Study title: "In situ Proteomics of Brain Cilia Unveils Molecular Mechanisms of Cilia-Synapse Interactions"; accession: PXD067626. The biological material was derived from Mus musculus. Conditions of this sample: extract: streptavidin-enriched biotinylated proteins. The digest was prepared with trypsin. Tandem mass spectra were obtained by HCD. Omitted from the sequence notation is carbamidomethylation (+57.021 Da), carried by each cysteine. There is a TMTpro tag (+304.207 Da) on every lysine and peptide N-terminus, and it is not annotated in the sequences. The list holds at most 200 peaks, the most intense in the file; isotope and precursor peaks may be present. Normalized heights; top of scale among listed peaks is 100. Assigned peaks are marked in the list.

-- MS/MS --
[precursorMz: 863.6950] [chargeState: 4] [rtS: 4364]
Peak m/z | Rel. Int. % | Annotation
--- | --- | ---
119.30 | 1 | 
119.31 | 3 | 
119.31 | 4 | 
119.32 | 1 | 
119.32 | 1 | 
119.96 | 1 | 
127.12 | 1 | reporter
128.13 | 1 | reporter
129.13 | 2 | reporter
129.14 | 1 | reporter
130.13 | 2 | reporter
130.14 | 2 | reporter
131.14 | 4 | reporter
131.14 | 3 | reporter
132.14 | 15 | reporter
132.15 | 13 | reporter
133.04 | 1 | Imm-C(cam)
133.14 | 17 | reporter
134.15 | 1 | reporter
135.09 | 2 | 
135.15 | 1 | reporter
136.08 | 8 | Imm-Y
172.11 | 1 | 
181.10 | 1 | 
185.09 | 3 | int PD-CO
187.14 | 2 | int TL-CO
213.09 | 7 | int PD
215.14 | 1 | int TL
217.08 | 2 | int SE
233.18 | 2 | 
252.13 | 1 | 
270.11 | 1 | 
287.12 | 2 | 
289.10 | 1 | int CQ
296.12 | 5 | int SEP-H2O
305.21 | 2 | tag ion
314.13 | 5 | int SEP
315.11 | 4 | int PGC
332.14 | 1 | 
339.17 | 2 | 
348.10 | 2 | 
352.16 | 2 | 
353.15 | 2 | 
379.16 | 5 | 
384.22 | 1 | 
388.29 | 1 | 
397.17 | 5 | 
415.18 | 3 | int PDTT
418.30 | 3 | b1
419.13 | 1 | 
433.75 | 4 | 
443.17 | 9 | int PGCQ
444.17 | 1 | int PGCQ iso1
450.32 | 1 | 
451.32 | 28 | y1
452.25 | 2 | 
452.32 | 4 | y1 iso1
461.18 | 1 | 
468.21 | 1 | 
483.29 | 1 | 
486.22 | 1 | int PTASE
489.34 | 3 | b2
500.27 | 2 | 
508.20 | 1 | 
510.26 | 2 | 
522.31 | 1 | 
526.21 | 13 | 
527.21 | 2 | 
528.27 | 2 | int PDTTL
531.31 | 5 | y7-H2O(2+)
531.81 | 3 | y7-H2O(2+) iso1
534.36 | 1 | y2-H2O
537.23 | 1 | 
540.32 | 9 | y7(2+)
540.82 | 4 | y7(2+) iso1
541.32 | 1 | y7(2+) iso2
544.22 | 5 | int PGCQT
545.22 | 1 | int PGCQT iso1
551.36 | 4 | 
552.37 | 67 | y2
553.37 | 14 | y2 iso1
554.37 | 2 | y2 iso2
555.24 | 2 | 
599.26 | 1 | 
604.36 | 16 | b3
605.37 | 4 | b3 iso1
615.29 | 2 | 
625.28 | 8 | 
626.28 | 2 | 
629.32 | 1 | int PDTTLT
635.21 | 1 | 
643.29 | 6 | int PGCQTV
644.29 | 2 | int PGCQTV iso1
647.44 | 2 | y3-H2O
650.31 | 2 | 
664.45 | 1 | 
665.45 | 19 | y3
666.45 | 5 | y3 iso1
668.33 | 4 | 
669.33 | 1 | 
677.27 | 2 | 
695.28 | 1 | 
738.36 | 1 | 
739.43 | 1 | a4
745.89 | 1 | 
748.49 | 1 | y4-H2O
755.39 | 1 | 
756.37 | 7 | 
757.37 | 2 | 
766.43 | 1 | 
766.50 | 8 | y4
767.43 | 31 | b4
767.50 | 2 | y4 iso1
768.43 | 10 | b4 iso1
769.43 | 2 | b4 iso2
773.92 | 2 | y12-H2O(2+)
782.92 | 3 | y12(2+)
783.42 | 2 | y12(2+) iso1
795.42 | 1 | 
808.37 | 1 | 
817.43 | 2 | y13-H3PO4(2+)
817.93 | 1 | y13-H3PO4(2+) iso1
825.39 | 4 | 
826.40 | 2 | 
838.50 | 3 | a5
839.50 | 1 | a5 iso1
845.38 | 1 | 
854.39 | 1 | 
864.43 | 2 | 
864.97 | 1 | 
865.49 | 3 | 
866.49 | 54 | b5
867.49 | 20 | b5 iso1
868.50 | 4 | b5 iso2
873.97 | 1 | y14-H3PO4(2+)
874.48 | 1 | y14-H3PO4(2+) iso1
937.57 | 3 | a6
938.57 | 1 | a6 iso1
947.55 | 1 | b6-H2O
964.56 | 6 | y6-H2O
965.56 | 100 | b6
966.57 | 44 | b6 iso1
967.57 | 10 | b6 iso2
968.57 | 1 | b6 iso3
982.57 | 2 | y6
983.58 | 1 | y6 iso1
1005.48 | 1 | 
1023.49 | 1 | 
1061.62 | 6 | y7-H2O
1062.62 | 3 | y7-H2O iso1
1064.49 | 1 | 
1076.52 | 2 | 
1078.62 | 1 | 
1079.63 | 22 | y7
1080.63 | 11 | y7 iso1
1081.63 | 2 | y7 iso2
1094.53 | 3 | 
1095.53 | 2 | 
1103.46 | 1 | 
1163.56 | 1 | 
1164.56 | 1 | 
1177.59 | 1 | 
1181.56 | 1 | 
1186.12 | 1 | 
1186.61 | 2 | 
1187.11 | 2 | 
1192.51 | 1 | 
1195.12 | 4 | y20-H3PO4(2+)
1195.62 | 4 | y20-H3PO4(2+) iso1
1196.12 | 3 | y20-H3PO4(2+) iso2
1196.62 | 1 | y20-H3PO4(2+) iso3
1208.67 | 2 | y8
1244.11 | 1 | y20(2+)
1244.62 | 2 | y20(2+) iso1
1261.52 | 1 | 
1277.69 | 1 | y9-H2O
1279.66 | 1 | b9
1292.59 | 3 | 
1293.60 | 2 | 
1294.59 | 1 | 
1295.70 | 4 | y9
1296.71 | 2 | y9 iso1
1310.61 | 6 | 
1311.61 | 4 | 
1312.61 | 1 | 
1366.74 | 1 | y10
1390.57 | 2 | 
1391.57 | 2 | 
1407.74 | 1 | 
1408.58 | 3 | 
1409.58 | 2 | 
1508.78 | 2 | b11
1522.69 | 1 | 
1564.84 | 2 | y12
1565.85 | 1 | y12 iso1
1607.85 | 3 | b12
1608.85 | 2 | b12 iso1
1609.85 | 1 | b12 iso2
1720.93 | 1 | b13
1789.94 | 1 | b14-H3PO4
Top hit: LADYVVPGCQTVLS(ph)PTASEPDTTLTK 0.98
PTMs: phosphorylation on S14
Molecular formula: C136[13C]14H246N31[15N]4O52PS
Calculated mass: 3450.7491 Da
Error: +0.5 ppm
Intensity explained: 79%
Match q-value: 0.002
From protein: HECT domain E3 ubiquitin protein ligase 4 (Hectd4, E9Q2E4)
Residues: 1903-1928
Organism: Mus musculus